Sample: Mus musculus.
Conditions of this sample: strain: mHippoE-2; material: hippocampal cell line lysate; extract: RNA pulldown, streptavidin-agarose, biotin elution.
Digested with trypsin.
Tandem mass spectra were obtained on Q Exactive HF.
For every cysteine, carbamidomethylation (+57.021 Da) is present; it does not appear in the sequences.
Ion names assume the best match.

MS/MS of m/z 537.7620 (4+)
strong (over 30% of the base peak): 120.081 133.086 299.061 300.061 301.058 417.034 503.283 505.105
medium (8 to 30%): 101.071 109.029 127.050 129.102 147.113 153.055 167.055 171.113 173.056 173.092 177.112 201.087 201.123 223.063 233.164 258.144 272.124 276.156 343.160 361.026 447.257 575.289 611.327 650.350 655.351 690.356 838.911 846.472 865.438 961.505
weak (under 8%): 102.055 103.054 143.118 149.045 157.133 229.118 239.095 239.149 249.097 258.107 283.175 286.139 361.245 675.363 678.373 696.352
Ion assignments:
101.07 → immonium Q
102.06 → immonium E
120.08 → immonium F
129.10 → y1-H2O
147.11 → y1
173.06 → b2
258.11 → int AEG
258.14 → y2-H2O
272.12 → b3
276.16 → y2
286.14 → int DVA
343.16 → b4
503.28 → y5
575.29 → y10++
650.35 → y6
696.35 → y12++
838.91 → y15++
865.44 → y8
Proposed sequence: GDVAEGDLIEHFSQFGAVEK, probability 0.99
PTMs: none
Calculated monoisotopic mass: 2147.0171 Da
Bond coverage: 11 of 19
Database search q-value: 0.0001
Protein match: Heterogeneous nuclear ribonucleoprotein A0 (Hnrnpa0, Q9CX86)
Residues: 107-126
Precursor neutral mass: 2147.019 Da